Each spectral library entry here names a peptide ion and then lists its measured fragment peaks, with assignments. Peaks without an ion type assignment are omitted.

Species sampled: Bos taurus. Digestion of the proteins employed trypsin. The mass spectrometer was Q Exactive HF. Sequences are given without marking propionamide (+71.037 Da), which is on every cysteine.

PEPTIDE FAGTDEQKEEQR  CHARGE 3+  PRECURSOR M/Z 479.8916
102.055 (9) = imm(E)
120.081 (100) = imm(F)
141.066 (8) = internal GT-H2O
159.077 (8) = internal GT
175.119 (34) = y1
191.118 (36) = a2
219.112 (14) = b2
303.178 (16) = y2
473.733 (9) = y7++
561.261 (15) = y4
581.760 (8) = y9++
601.272 (14) = y10-H2O++
610.278 (48) = y10++
645.795 (19) = y11++
646.298 (21) = y11++ 13C
Reliability: confident, 99%

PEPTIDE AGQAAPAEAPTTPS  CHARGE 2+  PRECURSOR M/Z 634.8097
101.071 (12) = a2
143.082 (3) = internal AA
169.097 (4) = internal AP
181.097 (3) = internal PT-H2O
186.088 (3) = internal GQ
199.108 (3) = internal PT
203.103 (100) = y2
257.124 (11) = b3
271.141 (3) = internal QAA
286.140 (3) = y3-H2O
298.140 (4) = internal PAE
304.153 (6) = y3
328.161 (8) = b4
369.175 (13) = internal APAE
381.183 (5) = b5-H2O
382.171 (6) = b5-NH3
399.200 (14) = b5
502.251 (9) = y5
573.283 (3) = y6
696.332 (5) = b8
767.367 (7) = b9
Reliability: confident, 99%

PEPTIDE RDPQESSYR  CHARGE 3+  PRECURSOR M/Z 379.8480
84.045 (100) = imm(E-H2O)
101.071 (9) = imm(Q)
102.055 (40) = imm(E)
112.087 (8) = imm(R-NH3)
136.076 (19) = imm(Y)
158.093 (7) = y1-NH3
175.119 (49) = y1
272.136 (82) = b2
321.157 (8) = y2-NH3
338.182 (21) = y2
369.189 (32) = b3
425.215 (34) = y3
469.251 (6) = a4
497.248 (41) = b4
512.245 (56) = y4
609.265 (6) = b5-NH3
623.275 (12) = y5-H2O
626.285 (8) = b5
641.288 (27) = y5
Reliability: confident, 99%

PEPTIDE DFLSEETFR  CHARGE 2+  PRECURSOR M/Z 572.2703
84.045 (9) = imm(E-H2O)
86.097 (100) = imm(L/I)
88.040 (8) = a1
120.081 (37) = imm(F)
175.118 (12) = y1
235.107 (85) = a2
263.102 (50) = b2
423.233 (7) = y3
552.275 (10) = y4
681.318 (12) = y5
768.351 (66) = y6
881.435 (28) = y7
Reliability: confident, 99%

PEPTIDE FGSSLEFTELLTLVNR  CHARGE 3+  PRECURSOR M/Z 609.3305
175.118 (31) = y1
187.143 (15) = internal LT-CO
201.123 (12) = internal SL
205.098 (12) = b2
215.139 (14) = internal LT
289.160 (16) = y2
388.230 (54) = y3
501.314 (53) = y4
602.361 (100) = y5
697.433 (11) = y6-H2O
715.444 (43) = y6
828.527 (15) = y7
957.560 (8) = y8
980.439 (13) = b9-H2O
Reliability: confident, 99%